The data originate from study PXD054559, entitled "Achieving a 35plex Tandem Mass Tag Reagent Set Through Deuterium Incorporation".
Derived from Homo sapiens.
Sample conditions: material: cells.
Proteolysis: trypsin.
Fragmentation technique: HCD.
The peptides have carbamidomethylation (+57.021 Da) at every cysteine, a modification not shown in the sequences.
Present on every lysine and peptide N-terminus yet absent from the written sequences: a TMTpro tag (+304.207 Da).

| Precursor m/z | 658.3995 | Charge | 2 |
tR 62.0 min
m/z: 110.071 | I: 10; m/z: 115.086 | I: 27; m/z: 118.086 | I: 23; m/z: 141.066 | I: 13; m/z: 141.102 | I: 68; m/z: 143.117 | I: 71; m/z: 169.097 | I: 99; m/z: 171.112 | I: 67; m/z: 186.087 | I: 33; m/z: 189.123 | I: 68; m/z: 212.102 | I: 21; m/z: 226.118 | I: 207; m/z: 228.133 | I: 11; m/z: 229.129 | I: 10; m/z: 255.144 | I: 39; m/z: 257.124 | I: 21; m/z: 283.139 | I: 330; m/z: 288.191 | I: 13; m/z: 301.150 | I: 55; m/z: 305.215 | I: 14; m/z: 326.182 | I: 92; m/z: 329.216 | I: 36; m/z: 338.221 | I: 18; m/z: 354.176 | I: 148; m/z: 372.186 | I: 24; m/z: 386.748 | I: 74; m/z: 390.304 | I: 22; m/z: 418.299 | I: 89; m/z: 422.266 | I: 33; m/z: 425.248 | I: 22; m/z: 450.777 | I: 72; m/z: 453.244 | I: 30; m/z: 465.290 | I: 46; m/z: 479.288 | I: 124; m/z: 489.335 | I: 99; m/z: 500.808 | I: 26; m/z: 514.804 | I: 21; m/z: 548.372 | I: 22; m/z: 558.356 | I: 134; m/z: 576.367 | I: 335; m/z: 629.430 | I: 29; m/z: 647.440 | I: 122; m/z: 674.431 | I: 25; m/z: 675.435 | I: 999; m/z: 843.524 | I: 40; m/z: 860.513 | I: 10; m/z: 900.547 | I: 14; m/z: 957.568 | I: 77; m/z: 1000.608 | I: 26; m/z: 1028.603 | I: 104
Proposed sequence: LASVPAGGAVAV
Match probability: 99%
Mods: only the fixed ones; Calculated monoisotopic mass: 1314.7832 Da; Error: +1.0 ppm; Intensity explained: 78%; Bonds covered: 10 of 11; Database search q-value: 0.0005; Protein: Large ribosomal subunit protein P2 (RPLP2, P05387); Taxon: Homo sapiens; Precursor neutral mass: 1314.784 Da; Cleavage: one end was not made by the enzyme; Order not shown by the fragments: P5-A6
Marked peaks: 118.086 is y1, 141.102 is internal-PA-CO, 169.097 is internal-PA, 171.112 is y2-H2O, 186.087 is internal-AGG, 189.123 is y2, 226.118 is internal-PAG, 228.133 is internal-GAV, 257.124 is internal-AGGA, 283.139 is internal-PAGG, 288.191 is y3, 305.215 is intact tag, 354.176 is internal-PAGGA, 390.304 is a1, 418.299 is b1, 453.244 is internal-PAGGAV, 489.335 is b2, 548.372 is a3, 558.356 is b3-H2O, 576.367 is b3, 647.440 is a4, 675.435 is b4, 843.524 is b6, 900.547 is b7, 957.568 is b8, 1000.608 is a9, 1028.603 is b9